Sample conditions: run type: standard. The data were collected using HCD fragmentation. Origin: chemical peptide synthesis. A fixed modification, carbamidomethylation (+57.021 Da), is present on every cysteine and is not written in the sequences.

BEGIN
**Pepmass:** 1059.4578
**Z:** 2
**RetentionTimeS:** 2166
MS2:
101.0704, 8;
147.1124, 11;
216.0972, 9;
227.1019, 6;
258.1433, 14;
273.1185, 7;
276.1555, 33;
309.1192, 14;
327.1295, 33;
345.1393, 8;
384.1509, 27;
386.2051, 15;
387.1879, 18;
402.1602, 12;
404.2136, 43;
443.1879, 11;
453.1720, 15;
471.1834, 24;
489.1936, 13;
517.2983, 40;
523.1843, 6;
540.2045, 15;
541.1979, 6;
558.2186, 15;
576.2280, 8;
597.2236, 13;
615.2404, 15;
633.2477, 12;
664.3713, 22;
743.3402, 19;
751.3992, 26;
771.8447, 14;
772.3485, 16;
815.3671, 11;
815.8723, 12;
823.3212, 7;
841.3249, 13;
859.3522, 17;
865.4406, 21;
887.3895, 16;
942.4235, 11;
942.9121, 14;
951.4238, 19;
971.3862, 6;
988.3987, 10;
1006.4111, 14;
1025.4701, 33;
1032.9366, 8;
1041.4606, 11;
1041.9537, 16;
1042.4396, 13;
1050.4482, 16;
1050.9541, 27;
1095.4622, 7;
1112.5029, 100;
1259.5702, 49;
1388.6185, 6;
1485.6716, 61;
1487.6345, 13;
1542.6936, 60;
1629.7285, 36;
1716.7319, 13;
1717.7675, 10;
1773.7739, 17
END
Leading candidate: ESQGSSGPEFSCNSFLQEK
Assignment confidence: 0.99
Other contenders: none
Modifications: only the fixed ones | Residues whose order the peaks leave open: E1-S2
Ions assigned:
101.0704 imm. Q
147.1124 y1+
216.0972 SQ internal
227.1019 PE internal
258.1433 y2-H2O+
273.1185 SQG internal
276.1555 y2+
327.1295 b3-H2O+
345.1393 b3+
384.1509 b4-H2O+
386.2051 y3-H2O+
387.1879 y3-NH3+
402.1602 b4+
404.2136 y3+
471.1834 b5-H2O+
489.1936 b5+
517.2983 y4+
558.2186 b6-H2O+
576.2280 b6+
615.2404 b7-H2O+
633.2477 b7+
664.3713 y5+
743.3402 y12++
751.3992 y6+
771.8447 y13++
772.3485 y13++ isotope
815.3671 y14++
815.8723 y14++ isotope
841.3249 b9-H2O+
859.3522 b9+
865.4406 y7+
887.3895 y16++
942.4235 y17-H2O++
942.9121 y17-NH3++
951.4238 y17++
988.3987 b10-H2O+
1006.4111 b10+
1025.4701 y8+
1050.4482 precursor-H2O++
1050.9541 precursor-NH3++
1095.4622 y9-NH3+
1112.5029 y9+
1259.5702 y10+
1388.6185 y11+
1485.6716 y12+
1542.6936 y13+
1629.7285 y14+
1716.7319 y15+
1773.7739 y16+